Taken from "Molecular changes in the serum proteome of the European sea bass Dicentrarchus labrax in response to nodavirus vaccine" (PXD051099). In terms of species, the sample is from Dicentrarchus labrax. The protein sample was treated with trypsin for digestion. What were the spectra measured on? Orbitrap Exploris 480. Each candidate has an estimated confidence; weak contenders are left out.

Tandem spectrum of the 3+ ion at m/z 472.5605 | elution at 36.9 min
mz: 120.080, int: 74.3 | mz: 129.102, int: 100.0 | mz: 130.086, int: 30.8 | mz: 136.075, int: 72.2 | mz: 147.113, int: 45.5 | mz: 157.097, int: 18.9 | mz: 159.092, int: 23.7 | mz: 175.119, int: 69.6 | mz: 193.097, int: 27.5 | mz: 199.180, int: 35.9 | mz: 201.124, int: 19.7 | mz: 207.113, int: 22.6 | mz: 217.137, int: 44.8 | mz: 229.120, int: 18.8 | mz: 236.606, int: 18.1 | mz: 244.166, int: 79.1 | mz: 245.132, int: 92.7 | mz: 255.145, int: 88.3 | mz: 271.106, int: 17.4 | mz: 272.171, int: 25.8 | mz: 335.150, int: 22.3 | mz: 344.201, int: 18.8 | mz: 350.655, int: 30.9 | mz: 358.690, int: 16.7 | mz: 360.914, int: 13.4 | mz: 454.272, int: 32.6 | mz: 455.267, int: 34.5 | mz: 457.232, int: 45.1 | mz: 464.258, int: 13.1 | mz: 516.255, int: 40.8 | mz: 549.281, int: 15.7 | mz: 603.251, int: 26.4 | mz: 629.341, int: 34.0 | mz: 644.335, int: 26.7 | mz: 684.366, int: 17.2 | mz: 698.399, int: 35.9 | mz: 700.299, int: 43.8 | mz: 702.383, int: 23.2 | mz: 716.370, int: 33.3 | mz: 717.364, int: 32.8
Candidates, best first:
1) (pyro)-QRTFLSPMHC(cam)R	high, 99%
Mods: cyclisation to pyroglutamate on the N-terminus and carbamidomethylation on C10
Calculated monoisotopic mass: 1414.6598 Da
Cleavages seen: 7 of 10
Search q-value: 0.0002
Protein match: Complement C3 (LOC127354389, A0A8C4HN87)
Location: 1557-1567
Residues whose order the peaks leave open: Q1-F4
Annotated peaks: {"120.08": "F immonium", "175.12": "y1", "236.61": "y3++", "335.15": "y2", "350.66": "y5++", "358.69": "b6++", "516.26": "b4", "603.25": "y4", "629.34": "b5", "700.30": "y5", "716.37": "b6"}